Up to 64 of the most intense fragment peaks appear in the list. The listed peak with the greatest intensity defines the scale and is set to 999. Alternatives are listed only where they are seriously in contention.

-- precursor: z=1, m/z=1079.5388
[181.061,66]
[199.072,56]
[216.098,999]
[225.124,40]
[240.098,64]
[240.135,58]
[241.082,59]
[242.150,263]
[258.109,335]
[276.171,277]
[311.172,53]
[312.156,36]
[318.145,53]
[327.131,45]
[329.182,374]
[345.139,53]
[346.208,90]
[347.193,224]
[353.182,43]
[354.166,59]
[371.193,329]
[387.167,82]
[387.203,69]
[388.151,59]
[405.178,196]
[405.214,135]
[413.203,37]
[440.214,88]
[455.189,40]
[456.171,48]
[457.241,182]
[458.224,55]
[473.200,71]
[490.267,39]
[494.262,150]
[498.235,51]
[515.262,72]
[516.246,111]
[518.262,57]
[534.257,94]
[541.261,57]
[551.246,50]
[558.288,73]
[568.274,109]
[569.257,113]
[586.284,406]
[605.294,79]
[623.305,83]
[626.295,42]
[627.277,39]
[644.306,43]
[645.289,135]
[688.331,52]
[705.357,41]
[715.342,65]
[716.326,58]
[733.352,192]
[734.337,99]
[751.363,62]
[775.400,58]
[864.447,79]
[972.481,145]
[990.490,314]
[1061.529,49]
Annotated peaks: 216.098 b2, 586.284 b5, 329.182 b3, 258.109 int. QE, 371.193 int. IQE, 990.490 b8, 276.171 int. FK, 242.150 int. QI, 347.193 y3, 405.178 int. QEF, 733.352 b6, 457.241 b4, 494.262 y4, 972.481 b8-H2O, 405.214 int. EFK, 569.257 b5-NH3, 568.274 b5-H2O, 734.337 y6-NH3, 534.257 int. EFKE, 440.214 b4-NH3, 623.305 y5, 387.167 int. QEF-H2O, 605.294 y5-H2O, 864.447 y7, 558.288 a5, 387.203 int. EFK-H2O, 715.342 b6-H2O, 240.098 int. QE-H2O, 751.363 y6, 716.326 b6-NH3, 518.262 int. IQEF, 1061.529 parent-H2O, 353.182 int. IQE-H2O, 705.357 a6
Sequences that fit: {"SQIQEFKEA": 0.99}
Mods: none | Calculated monoisotopic mass: 1078.5295 Da | Bonds covered: 6 of 8 | Order taken from the database: S1-Q2, K7-E8

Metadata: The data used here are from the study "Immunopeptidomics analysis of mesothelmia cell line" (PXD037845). Material from Homo sapiens was analysed. The workflow contained no protease digestion step. Analysis was carried out on Orbitrap Fusion.